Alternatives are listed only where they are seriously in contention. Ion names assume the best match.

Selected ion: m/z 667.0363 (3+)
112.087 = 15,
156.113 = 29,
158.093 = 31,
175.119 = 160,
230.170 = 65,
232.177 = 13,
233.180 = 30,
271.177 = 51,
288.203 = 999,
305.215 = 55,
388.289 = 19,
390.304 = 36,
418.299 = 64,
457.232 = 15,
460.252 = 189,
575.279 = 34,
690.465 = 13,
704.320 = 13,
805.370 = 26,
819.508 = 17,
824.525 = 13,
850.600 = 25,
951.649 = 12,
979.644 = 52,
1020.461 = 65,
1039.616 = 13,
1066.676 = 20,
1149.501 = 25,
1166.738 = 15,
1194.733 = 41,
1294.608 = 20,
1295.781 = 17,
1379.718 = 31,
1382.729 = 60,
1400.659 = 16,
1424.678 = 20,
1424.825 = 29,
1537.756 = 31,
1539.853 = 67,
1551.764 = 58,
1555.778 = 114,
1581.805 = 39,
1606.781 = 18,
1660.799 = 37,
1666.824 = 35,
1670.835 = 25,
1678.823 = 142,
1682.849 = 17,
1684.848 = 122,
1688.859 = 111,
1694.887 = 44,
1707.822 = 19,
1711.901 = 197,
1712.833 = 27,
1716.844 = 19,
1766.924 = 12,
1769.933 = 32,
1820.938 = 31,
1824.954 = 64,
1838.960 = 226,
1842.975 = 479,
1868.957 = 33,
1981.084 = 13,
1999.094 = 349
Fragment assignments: {"175.119": "y1 +R", "288.203": "y2 +L", "460.252": "y4 +GD", "575.279": "y5 +N[+0.9840]", "704.320": "y6 +E", "805.370": "y7 +T", "1020.461": "y9 +SQ", "1149.501": "y10 +E", "1581.805": "y11 +K[+304.2071]", "418.299": "b1 +[+304.2071]-I", "850.600": "b2 +K[+304.2071]", "979.644": "b3 +E", "1066.676": "b4 +S", "1194.733": "b5 +Q", "1295.781": "b6 +T", "1424.825": "b7 +E", "1539.853": "b8 +N[+0.9840]", "1711.901": "b10 +GD", "158.093": "y1-NH3", "271.177": "y2-NH3", "1694.887": "b10-NH3", "390.304": "a1", "951.649": "a3", "1166.738": "a5", "1999.094": "parent", "112.087": "imm R-NH3", "305.215": "intact tag"}
Sequences that fit: {"[+304.2071]-IK[+304.2071]ESQTEN[+0.9840]GDLR": "99%"}
Modifications: a TMTpro tag on the N-terminus, a TMTpro tag on K2 and deamidation on N8
Precursor mass error: -0.4 ppm
Matched intensity: 57%
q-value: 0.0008
Source protein: PDZ and LIM domain protein 5 isoform X1 (PDLIM5, A0A9F5IT30)
Position in protein: 309-320
Protein's organism: Python bivittatus
Order taken from the database: G9-D10

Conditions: Species of origin: Python bivittatus. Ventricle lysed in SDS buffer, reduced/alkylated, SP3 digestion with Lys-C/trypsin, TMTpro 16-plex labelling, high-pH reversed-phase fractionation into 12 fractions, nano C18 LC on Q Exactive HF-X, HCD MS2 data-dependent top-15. Sample conditions: material: heart ventricle tissue; mixed: pooled feeding timepoints (TMT multiplex). Protease: trypsin. Measurements were performed with Q Exactive HF-X as the instrument. The peak lists were processed by MaxQuant, which moves fragments of known charge to their 1+ m/z.